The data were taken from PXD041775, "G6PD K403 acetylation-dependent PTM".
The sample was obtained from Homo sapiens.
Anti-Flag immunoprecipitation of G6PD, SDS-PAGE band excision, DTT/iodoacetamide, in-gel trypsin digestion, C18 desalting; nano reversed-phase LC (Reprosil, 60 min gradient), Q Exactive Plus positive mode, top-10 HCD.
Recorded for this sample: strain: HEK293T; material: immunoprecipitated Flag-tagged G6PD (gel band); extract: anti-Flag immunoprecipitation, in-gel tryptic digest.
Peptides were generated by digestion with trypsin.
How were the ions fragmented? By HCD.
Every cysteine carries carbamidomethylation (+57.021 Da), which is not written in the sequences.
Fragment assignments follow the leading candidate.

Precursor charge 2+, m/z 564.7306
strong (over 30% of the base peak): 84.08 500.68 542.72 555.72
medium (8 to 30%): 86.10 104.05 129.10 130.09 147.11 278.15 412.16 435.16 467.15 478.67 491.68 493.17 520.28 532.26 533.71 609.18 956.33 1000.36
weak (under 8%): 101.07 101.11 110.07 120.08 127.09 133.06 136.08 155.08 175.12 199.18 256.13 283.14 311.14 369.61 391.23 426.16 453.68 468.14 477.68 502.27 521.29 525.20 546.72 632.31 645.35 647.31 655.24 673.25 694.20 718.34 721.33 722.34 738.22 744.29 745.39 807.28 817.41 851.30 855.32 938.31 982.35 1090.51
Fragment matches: 555.72: p-H2O^2 | 84.08: immonium K-NH3 | 129.10: y1-H2O | 147.11: y1 | 86.10: immonium L/I | 609.18: b6 | 104.05: immonium M | 520.28: y4 | 130.09: y1-NH3 | 278.15: y2 | 101.11: immonium K | 851.30: b8 | 502.27: y4-H2O | 738.22: b7 | 982.35: b9 | 127.09: a2 | 391.23: y3 | 155.08: b2 | 744.29: y6 | 655.24: y5-H2O | 855.32: y7-H2O | 256.13: b3 | 673.25: y5
First choice: GPTEADELMK, carrying a calcium ion in place of two protons (+37.947 Da) at an undetermined site
Estimated confidence: good, 90%
Protein: Glucose-6-phosphate 1-dehydrogenase (G6PD, P11413)
Position in protein: 488-497
Organism: Homo sapiens
Measured neutral mass: 1127.447 Da